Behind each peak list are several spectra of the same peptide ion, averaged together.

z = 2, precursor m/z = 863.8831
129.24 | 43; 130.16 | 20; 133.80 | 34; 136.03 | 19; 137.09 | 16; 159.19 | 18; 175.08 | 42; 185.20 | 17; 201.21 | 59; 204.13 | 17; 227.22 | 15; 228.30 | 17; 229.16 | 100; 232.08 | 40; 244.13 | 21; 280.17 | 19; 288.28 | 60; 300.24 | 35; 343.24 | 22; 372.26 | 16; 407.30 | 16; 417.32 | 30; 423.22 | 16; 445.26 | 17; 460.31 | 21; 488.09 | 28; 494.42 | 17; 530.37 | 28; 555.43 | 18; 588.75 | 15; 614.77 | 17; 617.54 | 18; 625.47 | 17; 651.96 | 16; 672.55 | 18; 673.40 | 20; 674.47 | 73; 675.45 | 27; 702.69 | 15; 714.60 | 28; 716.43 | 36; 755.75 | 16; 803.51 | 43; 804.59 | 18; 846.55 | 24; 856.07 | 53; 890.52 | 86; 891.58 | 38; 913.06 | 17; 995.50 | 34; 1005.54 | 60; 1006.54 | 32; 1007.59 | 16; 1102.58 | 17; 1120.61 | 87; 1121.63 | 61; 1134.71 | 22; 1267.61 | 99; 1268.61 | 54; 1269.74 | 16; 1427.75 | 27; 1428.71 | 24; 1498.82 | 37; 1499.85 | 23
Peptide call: VEAC(+57.02)FDDSEGSLEIR (near certain, 99%)
PTMs: carbamidomethylation on C4; Chemical formula: C71H111N19O29S; Share of listed intensity explained: 62%; Bond coverage: 13 of 14; Residues the ladder does not order: V1-E2
Peak labels:
129.24 | 43 (none); 130.16 | 20 (none); 133.80 | 34 (none); 136.03 | 19 (none); 137.09 | 16 (none); 159.19 | 18 (none); 175.08 | 42 (y1); 185.20 | 17 (none); 201.21 | 59 (a2); 204.13 | 17 (none); 227.22 | 15 (none); 228.30 | 17 (none); 229.16 | 100 (b2); 232.08 | 40 (none); 244.13 | 21 (none); 280.17 | 19 (none); 288.28 | 60 (y2); 300.24 | 35 (b3); 343.24 | 22 (none); 372.26 | 16 (none); 407.30 | 16 (none); 417.32 | 30 (y3); 423.22 | 16 (none); 445.26 | 17 (none); 460.31 | 21 (b4); 488.09 | 28 (none); 494.42 | 17 (y9-H2O 2+); 530.37 | 28 (y4); 555.43 | 18 (none); 588.75 | 15 (none); 614.77 | 17 (none); 617.54 | 18 (y5); 625.47 | 17 (y11-H2O 2+); 651.96 | 16 (none); 672.55 | 18 (none); 673.40 | 20 (none); 674.47 | 73 (y6); 675.45 | 27 (y6 iso1); 702.69 | 15 (none); 714.60 | 28 (y12 2+); 716.43 | 36 (none); 755.75 | 16 (none); 803.51 | 43 (y7); 804.59 | 18 (y7 iso1); 846.55 | 24 (none); 856.07 | 53 (none); 890.52 | 86 (y8); 891.58 | 38 (y8 iso1); 913.06 | 17 (none); 995.50 | 34 (none); 1005.54 | 60 (y9); 1006.54 | 32 (y9 iso1); 1007.59 | 16 (none); 1102.58 | 17 (y10-H2O); 1120.61 | 87 (y10); 1121.63 | 61 (y10 iso1); 1134.71 | 22 (none); 1267.61 | 99 (y11); 1268.61 | 54 (y11 iso1); 1269.74 | 16 (none); 1427.75 | 27 (y12); 1428.71 | 24 (y12 iso1); 1498.82 | 37 (y13); 1499.85 | 23 (y13 iso1)

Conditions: The biological material was derived from Zea mays. The data were collected using HCD fragmentation. Fragment m/z values are accurate only to about 0.5.